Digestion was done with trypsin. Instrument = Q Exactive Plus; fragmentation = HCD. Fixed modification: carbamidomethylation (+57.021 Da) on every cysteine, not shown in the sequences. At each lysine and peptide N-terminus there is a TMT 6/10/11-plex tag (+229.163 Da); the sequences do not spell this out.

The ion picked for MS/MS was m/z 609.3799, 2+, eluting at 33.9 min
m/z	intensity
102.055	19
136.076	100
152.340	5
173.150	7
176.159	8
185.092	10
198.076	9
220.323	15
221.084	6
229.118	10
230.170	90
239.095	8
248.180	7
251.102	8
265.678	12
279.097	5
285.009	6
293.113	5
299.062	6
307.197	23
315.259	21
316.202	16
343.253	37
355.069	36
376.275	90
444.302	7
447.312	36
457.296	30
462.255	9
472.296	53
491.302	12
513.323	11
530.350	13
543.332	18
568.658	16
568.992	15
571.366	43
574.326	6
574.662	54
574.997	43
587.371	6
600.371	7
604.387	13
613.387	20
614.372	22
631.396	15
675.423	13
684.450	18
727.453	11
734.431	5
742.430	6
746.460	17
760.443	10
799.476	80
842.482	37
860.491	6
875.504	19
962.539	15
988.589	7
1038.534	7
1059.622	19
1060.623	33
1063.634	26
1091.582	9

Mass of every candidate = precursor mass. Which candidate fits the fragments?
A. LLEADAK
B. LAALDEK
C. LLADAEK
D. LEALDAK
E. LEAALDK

It is E, LEAALDK.

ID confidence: confident, 99%
Ion assignments:
102.055,imm. E
230.170,cleaved tag
315.259,a1
343.253,b1
376.275,y1
444.302,a2
472.296,b2
491.302,y2
543.332,b3
600.371,precursor-H2O 2+
604.387,y3
614.372,b4
675.423,y4
727.453,b5
746.460,y5
842.482,b6
875.504,y6